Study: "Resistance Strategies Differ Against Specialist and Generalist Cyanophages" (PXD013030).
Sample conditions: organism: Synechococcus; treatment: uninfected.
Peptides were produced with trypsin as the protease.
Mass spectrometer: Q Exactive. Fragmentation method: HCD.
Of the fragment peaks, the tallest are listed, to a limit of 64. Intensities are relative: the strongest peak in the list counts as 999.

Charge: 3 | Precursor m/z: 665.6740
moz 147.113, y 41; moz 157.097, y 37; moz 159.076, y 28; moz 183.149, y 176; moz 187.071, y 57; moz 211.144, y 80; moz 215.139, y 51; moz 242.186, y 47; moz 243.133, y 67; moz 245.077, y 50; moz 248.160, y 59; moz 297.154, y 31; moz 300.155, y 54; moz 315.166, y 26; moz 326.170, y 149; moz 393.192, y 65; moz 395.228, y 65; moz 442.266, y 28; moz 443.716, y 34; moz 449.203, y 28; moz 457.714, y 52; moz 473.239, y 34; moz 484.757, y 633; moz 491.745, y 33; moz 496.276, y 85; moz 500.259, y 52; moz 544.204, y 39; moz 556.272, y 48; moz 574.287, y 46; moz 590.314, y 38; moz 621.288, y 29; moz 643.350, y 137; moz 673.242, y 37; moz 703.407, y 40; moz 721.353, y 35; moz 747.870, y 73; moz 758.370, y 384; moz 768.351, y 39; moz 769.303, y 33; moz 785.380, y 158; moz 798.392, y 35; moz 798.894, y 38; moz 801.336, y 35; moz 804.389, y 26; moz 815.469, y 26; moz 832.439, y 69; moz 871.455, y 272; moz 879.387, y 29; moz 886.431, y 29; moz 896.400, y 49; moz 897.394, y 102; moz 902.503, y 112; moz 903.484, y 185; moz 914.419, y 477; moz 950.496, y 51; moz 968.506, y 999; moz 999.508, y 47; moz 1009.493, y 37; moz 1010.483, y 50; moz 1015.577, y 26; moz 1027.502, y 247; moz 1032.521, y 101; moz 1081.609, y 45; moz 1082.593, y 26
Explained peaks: 147.113 is y1, 183.149 is int LP-CO, 211.144 is int LP, 215.139 is int EL-CO, 242.186 is b2, 243.133 is int EL, 245.077 is int DE, 248.160 is y2, 326.170 is int PLD, 393.192 is b7++, 395.228 is y3, 442.266 is b4, 449.203 is b8-NH3++, 457.714 is b8++, 473.239 is int PLDF, 484.757 is y8++, 496.276 is y4, 574.287 is int PLDFT, 643.350 is y5, 721.353 is int PLDFTF, 758.370 is y6, 768.351 is b7-NH3, 785.380 is b7, 871.455 is y7, 886.431 is a8, 897.394 is b8-NH3, 914.419 is b8, 950.496 is y8-H2O, 968.506 is y8, 999.508 is a9, 1009.493 is b9-H2O, 1010.483 is b9-NH3, 1027.502 is b9
Sequences that fit:
* LKAENNDELPLDFTFTK - 99%
Calculated monoisotopic mass: 1993.9997 Da; Matched intensity: 76%; Observed mass: 1994.000 Da; Order not shown by the fragments: L1-K2, A3-E4, N5-D7